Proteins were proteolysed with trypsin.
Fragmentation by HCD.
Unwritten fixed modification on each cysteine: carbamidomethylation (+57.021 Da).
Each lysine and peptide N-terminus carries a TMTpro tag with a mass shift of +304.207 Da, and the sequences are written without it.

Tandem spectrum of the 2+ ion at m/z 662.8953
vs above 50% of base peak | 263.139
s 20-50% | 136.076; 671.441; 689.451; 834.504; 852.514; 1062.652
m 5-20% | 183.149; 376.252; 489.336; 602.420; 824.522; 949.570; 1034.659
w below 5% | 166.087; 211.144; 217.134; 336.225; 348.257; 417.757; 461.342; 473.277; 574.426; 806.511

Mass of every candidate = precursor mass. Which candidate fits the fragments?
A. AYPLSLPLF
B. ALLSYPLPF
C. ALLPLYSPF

The answer is ALLSYPLPF, option B. Matched b and y ions: 3 for A, 10 for B and 6 for C.

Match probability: 0.99
Assigned peaks: 166.087 [y1], 263.139 [y2], 473.277 [y4], 376.252 [b1], 489.336 [b2], 602.420 [b3], 689.451 [b4], 852.514 [b5], 949.570 [b6], 1062.652 [b7], 671.441 [b4-H2O], 834.504 [b5-H2O], 348.257 [a1], 461.342 [a2], 574.426 [a3], 824.522 [a5], 1034.659 [a7], 183.149 [internal PL-CO], 211.144 [internal PL], 136.076 [immonium Y]